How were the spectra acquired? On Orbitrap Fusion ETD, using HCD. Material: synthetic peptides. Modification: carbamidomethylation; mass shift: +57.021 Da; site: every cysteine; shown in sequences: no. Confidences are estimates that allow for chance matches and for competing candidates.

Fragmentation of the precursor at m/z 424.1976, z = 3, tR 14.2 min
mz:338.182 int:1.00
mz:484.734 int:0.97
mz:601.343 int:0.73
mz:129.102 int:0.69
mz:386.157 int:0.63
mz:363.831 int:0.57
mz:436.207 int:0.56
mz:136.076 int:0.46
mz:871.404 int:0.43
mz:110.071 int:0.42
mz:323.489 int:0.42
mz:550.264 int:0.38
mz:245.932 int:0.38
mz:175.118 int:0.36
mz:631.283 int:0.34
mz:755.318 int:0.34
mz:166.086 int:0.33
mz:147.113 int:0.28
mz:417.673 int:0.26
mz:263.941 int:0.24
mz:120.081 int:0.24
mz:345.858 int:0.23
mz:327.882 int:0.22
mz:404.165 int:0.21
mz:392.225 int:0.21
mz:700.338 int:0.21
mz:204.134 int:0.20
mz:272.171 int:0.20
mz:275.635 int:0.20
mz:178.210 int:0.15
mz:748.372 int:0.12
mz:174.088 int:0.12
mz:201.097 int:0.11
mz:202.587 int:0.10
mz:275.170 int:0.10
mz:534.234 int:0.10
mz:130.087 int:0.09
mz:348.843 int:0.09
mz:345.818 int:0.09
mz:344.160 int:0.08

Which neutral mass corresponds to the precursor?
From (m/z − 1.00728) × 3 we get 1269.571 Da.

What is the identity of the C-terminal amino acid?
Arginine (R)

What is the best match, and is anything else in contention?
NSTPPSHPDYR
Certainty: 0.99
Also possible: -

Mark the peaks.
immonium H: 110.071
immonium Y: 136.076
a2: 174.088
y1: 175.118
y4++: 275.635
y8+++: 323.489
y2: 338.182
y5++: 344.160
y7++: 436.207
y8++: 484.734
internal PSHPD: 534.234
y4: 550.264
internal PPSHPD: 631.283
y7: 871.404